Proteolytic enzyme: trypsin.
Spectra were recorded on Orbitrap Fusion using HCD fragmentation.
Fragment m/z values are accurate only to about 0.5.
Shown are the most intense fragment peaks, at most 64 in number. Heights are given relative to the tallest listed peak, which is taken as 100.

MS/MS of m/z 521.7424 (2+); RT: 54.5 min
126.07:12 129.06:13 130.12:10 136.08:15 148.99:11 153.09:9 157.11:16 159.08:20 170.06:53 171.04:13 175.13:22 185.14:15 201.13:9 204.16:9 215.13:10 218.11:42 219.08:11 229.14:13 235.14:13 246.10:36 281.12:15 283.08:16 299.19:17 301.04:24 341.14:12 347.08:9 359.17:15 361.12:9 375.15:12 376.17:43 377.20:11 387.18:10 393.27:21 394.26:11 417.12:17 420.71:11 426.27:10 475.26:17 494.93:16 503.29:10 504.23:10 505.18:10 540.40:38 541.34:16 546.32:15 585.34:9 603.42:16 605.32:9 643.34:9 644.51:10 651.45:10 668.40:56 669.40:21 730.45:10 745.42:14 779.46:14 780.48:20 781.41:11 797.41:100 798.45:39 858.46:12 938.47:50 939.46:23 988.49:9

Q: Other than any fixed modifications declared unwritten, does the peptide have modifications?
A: No, nothing to report.

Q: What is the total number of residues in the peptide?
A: It contains 8 residues.

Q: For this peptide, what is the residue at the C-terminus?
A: The residue is arginine (R).

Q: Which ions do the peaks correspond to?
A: 157.11 [y1-H2O], 175.13 [y1], 218.11 [a2], 229.14 [b2-NH3 or y2-NH3], 246.10 [b2 or y2], 347.08 [a3], 375.15 [b3], 393.27 [y3], 475.26 [a4], 503.29 [b4], 540.40 [y4], 541.34 [y4 isotope], 668.40 [y5], 669.40 [y5 isotope], 797.41 [y6], 798.45 [y6 isotope]

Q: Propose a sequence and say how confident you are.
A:
#1 NMEQFFAR, probability 0.99

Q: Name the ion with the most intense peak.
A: m/z 797.41 corresponds to y6, i.e. the last 6 residues (EQFFAR), charge 1+.

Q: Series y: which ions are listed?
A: y1, y3, y4, y5 and y6.

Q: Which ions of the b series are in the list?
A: b3 and b4.

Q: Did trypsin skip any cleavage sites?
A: No site was missed.